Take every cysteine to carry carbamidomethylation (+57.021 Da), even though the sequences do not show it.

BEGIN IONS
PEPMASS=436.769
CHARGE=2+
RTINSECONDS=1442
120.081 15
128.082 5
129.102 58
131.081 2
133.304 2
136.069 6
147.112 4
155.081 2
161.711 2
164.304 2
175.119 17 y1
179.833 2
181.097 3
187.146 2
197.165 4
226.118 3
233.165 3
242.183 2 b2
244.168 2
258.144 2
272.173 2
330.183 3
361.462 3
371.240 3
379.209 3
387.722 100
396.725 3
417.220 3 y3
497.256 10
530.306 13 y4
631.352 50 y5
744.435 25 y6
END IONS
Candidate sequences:
- KLTIQNR | good, 95%
- KITIQNR | speculative, 5%
I/L variants: identical fragment masses.
Modified residues: none
Molecular formula: C37H69N13O11
Theoretical neutral mass: 871.5240 Da
Matched intensity: 31%

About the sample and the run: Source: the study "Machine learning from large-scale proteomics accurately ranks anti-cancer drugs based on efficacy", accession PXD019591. Sample from Homo sapiens. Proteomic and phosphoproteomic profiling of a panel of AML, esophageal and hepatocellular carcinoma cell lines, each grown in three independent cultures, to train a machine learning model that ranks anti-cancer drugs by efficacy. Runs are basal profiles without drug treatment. Experimental condition: material: cancer cell line. Cleavage enzyme: trypsin. The instrument was Q Exactive Plus.